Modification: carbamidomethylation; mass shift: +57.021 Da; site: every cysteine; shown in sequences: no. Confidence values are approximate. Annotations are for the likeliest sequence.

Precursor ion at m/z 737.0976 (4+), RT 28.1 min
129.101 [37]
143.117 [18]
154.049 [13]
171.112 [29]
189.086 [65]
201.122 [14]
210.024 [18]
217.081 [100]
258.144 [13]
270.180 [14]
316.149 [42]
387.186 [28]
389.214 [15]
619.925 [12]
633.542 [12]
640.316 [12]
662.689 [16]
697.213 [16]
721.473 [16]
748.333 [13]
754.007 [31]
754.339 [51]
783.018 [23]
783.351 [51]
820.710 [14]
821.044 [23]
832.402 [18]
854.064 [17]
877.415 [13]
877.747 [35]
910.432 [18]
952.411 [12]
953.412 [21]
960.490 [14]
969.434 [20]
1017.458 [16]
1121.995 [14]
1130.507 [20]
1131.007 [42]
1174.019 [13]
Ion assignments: 217.08 = b2; 189.09 = a2; 754.34 = y19³⁺+i; 783.35 = y20³⁺+i; 1131.01 = y19²⁺+i; 316.15 = b3; 129.10 = y1-H2O; 877.75 = y23³⁺+i; 754.01 = y19³⁺; 171.11 = internal-VA; 387.19 = b4; 821.04 = y21³⁺+i; 783.02 = y20³⁺; 953.41 = y16²⁺; 1130.51 = y19²⁺; 969.43 = y8; 143.12 = internal-VA-CO; 910.43 = y24³⁺; 1017.46 = y17²⁺; 389.21 = y3; 1122.00 = y19-NH3²⁺; 201.12 = internal-LS; 270.18 = internal-VAV; 820.71 = y21³⁺; 258.14 = y2-NH3; 1174.02 = y20²⁺; 877.42 = y23³⁺; 952.41 = y8-NH3; 640.32 = y5
Peptide call: SEVAVLSPEKAENDDTYKDDVNHNQK (confidence 0.90)
Molecular formula: C123H193N35O49
Calculated mass: 2944.3686 Da
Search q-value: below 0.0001
Protein: Mitogen-activated protein kinase kinase kinase 1 (Map3k1, P53349)
Position in protein: 1132-1157
Order not shown by the fragments: S1-E2, P8-E9, A11-K18, D19-V21, N22-H23, N24-K26

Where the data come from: Sample source (organism): Mus musculus. Recorded for this sample: material: keratinocytes; genotype: Cre-inducible TurboID-MAP3K1 transgenic. Proteolysis: trypsin. Instrument = Orbitrap Eclipse; fragmentation = HCD.